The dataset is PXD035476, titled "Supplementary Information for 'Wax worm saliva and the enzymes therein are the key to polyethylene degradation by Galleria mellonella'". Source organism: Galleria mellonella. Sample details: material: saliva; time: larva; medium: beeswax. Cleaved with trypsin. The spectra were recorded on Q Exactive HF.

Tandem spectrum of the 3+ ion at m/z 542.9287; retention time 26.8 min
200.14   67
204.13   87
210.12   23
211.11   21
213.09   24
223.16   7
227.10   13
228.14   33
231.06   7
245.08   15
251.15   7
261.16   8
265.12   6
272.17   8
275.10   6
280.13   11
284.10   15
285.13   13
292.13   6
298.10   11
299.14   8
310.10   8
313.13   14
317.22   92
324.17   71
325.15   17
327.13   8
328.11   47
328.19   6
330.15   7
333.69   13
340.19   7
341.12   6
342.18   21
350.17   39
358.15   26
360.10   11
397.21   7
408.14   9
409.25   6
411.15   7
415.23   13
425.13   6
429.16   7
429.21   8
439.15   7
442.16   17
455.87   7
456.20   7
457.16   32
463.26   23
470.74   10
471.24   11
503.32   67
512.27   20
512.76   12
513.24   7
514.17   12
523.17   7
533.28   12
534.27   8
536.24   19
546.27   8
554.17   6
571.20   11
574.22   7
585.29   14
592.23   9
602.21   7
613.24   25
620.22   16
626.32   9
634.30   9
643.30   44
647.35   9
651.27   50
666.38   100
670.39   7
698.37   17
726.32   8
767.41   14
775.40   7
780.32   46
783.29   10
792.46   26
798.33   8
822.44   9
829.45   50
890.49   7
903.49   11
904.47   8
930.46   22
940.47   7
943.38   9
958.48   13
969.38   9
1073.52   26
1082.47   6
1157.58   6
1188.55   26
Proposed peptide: QVNPDDEYYK[+58.0055]IGK
Conf.: 75%
Other possibilities: something else (25%)
Precursor neutral mass: 1625.764 Da
Fragment assignments:
ion	m/z
a2	200.14
y2	204.13
b2-H2O	210.12
b2-NH3	211.11
internal PD	213.09
b2	228.14
internal DD	231.06
internal DE	245.08
internal YY-CO	299.14
y3	317.22
b3-H2O	324.17
internal YY	327.13
internal PDD	328.11
y5^2	333.69
b3	342.18
internal YK[+58.0055]	350.17
internal DDE	360.10
internal DEY	408.14
y6^2	415.23
y10^3	429.21
internal NPDD	442.16
internal PDDE	457.16
internal YK[+58.0055]I	463.26
y7-H2O^2	470.74
y7-NH3^2	471.24
y4	503.32
internal YYK[+58.0055]	513.24
internal DDEY	523.17
b5-H2O	536.24
internal DEYY	571.20
internal PDDEY	620.22
internal YYK[+58.0055]I	626.32
y10-H2O^2	634.30
y10^2	643.30
b6-H2O	651.27
y5	666.38
b7-H2O	780.32
internal PDDEYY	783.29
b7	798.33
y6	829.45
b8-H2O	943.38
y7	958.48
y8	1073.52
y9	1188.55